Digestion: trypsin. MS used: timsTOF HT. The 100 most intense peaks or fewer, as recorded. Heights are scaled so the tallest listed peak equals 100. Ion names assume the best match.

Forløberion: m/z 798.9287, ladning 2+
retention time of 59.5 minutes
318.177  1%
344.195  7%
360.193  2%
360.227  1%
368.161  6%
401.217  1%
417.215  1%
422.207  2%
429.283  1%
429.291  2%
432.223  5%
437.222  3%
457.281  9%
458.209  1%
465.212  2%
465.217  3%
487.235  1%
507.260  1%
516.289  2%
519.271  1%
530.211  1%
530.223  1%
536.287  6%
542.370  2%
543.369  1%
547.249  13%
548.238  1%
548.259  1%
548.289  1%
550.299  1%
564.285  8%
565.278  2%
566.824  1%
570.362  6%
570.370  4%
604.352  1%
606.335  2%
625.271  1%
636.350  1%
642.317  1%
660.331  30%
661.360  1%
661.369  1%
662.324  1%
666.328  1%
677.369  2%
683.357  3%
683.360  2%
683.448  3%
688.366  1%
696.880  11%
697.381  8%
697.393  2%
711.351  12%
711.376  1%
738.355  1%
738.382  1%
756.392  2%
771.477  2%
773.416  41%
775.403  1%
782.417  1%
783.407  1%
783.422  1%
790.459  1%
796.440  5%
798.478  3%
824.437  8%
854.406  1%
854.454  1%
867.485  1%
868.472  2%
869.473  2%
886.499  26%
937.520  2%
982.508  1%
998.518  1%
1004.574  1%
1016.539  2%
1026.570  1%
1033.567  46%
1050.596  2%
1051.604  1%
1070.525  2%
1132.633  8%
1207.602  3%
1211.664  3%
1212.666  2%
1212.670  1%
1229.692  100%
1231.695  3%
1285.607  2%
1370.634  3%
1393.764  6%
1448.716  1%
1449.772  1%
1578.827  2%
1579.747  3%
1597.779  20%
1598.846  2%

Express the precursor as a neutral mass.
Computed: 1595.843 Da. Method: (m/z − 1.00728) × 2.

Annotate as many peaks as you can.
318.177 is y(3) +NGK, 432.223 is y(4) +N, 547.249 is y(5) +D, 660.331 is y(6) +L, 773.416 is y(7) +I, 886.499 is y(8) +I, 1033.567 is y(9) +F, 1132.633 is y(10) +V, 566.824 is y(10) 2+, 1229.692 is y(11) +P, 696.880 is y(12) 2+ +Y, 1449.772 is y(13) +G, 368.161 is b(3) +FGY, 465.212 is b(4) +P, 564.285 is b(5) +V, 711.351 is b(6) +F, 824.437 is b(7) +I, 937.520 is b(8) +I, 1050.596 is b(9) +L, 530.223 is y(5)-NH3, 642.317 is y(6)-H2O, 756.392 is y(7)-NH3, 1016.539 is y(9)-NH3, 1211.664 is y(11)-H2O, 606.335 is y(11)-H2O 2+, 688.366 is y(12)-NH3 2+, 437.222 is a(4), 536.287 is a(5), 683.357 is a(6), 796.440 is a(7), 344.195 is internal PVF, 360.193 is internal YPV, 360.227 is internal VFI, 417.215 is internal GYPV, 457.281 is internal PVFI, 507.260 is internal YPVF, 570.362 is internal PVFII, 683.448 is internal PVFIIL, 697.381 is y(12) 2+ iso1, 1051.604 is b(9) iso1, 1212.666 is y(11)-H2O iso1, 1212.670 is y(11)-H2O iso1

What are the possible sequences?
FGYPVFIILDNNGK
Conf.: very high, 99%

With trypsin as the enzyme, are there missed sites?
None present.

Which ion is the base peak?
The m/z 1229.692 peak is y(11), meaning the last 11 residues (PVFIILDNNGK), charge 1+.

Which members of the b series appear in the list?
b3, b4, b5, b6, b7, b8 and b9.